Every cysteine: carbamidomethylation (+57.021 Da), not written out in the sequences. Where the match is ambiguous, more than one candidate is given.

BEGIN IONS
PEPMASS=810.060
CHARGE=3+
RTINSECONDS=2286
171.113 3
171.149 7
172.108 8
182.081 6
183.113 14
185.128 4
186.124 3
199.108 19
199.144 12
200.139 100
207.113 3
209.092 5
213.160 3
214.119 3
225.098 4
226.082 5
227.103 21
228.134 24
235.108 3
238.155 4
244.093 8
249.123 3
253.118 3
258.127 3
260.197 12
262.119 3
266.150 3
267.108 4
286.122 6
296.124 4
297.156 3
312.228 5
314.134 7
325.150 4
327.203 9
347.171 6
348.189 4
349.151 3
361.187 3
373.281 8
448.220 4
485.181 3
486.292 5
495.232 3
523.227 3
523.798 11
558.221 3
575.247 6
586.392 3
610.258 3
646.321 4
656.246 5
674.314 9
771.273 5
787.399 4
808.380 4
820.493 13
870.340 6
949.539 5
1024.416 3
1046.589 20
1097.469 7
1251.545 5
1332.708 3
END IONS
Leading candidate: NIVDGNHSMEPGMPESFNVLLK 0.90
PTMs: none
Formula: C105H166N28O34S2
Calculated mass: 2427.1563 Da
Backbone bonds with an ion: 10 of 21
Species: Vibrio anguillarum
Precursor neutral mass: 2427.158 Da
Order not shown by the fragments: N1-I2, D4-E10, P11-G12, S16-F17, N18-V19, L21-K22
Matched peaks: 186.124 -> int NV-CO; 199.108 -> int EP-CO; 200.139 -> a2+; 207.113 -> int SF-CO; 209.092 -> int EP-H2O; 213.160 -> int IV; 214.119 -> int NV; 225.098 -> int HS; 227.103 -> int EP; 228.134 -> b2+; 235.108 -> int SF; 260.197 -> y2+; 262.119 -> int FN; 286.122 -> int PGM; 296.124 -> int PES-H2O; 314.134 -> int PES; 327.203 -> b3+; 349.151 -> int SFN; 361.187 -> int FNV; 373.281 -> y3+; 448.220 -> int SFNV; 485.181 -> int HSME; 523.798 -> y9++; 575.247 -> int PESFN; 586.392 -> y5+; 674.314 -> int PESFNV; 787.399 -> y14-H2O++; 820.493 -> y7+; 949.539 -> y8+; 1046.589 -> y9+; 1097.469 -> b10+; 1251.545 -> b12+

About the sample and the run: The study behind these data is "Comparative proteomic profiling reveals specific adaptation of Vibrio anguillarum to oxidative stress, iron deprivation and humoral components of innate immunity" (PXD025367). The sample was obtained from Vibrio anguillarum. The peptides result from digestion with trypsin. Instrument used: Q Exactive. Fragmentation used: HCD.